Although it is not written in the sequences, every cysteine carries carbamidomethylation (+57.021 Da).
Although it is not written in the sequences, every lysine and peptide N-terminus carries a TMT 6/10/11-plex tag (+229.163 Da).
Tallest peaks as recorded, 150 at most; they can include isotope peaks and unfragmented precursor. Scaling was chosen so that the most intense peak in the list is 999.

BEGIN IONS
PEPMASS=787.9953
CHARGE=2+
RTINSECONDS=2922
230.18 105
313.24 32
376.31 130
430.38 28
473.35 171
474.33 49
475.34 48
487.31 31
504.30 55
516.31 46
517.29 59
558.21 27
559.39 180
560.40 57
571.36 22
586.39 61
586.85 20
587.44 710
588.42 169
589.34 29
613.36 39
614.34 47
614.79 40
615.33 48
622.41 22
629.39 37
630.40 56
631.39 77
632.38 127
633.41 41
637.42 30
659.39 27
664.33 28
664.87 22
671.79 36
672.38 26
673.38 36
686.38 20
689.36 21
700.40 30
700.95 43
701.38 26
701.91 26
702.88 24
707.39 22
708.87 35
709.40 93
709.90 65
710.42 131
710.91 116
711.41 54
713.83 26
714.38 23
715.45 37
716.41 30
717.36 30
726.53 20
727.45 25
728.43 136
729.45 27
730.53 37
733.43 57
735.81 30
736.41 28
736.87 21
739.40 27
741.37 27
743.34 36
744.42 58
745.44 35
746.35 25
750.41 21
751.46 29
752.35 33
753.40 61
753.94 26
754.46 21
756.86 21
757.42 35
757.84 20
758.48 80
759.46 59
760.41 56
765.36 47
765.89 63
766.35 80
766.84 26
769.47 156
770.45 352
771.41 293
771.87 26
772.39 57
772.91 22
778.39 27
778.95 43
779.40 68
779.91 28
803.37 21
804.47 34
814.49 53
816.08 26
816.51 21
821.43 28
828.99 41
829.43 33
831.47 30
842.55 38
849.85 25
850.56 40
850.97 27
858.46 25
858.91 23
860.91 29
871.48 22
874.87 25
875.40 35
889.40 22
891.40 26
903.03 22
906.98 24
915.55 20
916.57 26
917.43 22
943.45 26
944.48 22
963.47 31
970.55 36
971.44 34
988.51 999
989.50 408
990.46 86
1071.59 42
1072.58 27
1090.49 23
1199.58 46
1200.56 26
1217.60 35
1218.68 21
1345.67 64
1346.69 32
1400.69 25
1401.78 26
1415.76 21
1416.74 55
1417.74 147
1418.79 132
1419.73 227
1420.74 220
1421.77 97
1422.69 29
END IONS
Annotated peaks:
- 376.31: y1+
- 487.31: y2-NH3+
- 504.30: y2+
- 559.39: a1+
- 587.44: b1+
- 588.42: b1+ iso1
- 614.34: y3-H2O+
- 615.33: y3-NH3+
- 632.38: y3+
- 633.41: y3+ iso1
- 715.45: y4-H2O+
- 733.43: y4+
- 804.47: y5+
- 842.55: b4+
- 970.55: y7-H2O+
- 988.51: y7+
- 989.50: y7+ iso1
- 1071.59: b6+
- 1072.58: b6+ iso1
Peptide matches:
- KPSATQQK, 0.98
Modifications: only the fixed ones
Chemical formula: C61[13C]12H126N15[15N]3O19
Mass error: +0.0 ppm
Matched intensity: 33%
Bond coverage: 6 of 7
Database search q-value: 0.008
Residues whose order the peaks leave open: P2-S3

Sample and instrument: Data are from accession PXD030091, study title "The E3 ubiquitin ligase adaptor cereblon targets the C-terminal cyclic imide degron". The study covers Homo sapiens and Bos taurus. Conditions of this sample: strain: HEK293T; material: cells. Protease: trypsin. The fragmentation method was CID, and the measurements were made on Orbitrap Fusion Lumos. Low-resolution MS/MS; allow 0.5 m/z on fragment masses.